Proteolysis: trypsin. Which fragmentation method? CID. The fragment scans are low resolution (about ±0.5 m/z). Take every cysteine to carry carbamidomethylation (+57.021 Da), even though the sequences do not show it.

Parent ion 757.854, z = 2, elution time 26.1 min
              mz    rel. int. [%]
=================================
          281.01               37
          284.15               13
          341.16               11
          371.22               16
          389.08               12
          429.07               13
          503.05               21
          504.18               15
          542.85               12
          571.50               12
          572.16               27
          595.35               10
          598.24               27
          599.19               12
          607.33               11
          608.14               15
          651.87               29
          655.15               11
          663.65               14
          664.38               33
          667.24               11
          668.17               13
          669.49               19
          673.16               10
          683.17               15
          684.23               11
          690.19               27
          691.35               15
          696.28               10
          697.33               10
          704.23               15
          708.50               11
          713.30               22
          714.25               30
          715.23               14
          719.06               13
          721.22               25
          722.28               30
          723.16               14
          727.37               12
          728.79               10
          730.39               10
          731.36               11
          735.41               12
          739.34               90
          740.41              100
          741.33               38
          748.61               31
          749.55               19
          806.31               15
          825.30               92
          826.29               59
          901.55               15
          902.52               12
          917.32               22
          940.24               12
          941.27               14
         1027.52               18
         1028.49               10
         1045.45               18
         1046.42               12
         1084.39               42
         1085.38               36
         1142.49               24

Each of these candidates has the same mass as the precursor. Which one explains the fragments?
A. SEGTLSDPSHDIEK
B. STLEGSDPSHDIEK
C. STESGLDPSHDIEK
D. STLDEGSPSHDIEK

Answer B: STLEGSDPSHDIEK.

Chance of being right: 99%
Peak labels: {"284.15": "b(3)-H2O+", "371.22": "y(3)-H2O+", "389.08": "y(3)+", "542.85": "y(10)++", "607.33": "y(11)++", "690.19": "b(7)+", "691.35": "b(7)+ iso1", "714.25": "y(13)++", "748.61": "precursor-H2O++", "825.30": "y(7)+", "826.29": "y(7)+ iso1", "940.24": "y(8)+", "1027.52": "y(9)+", "1028.49": "y(9)+ iso1", "1084.39": "y(10)+", "1085.38": "y(10)+ iso1"}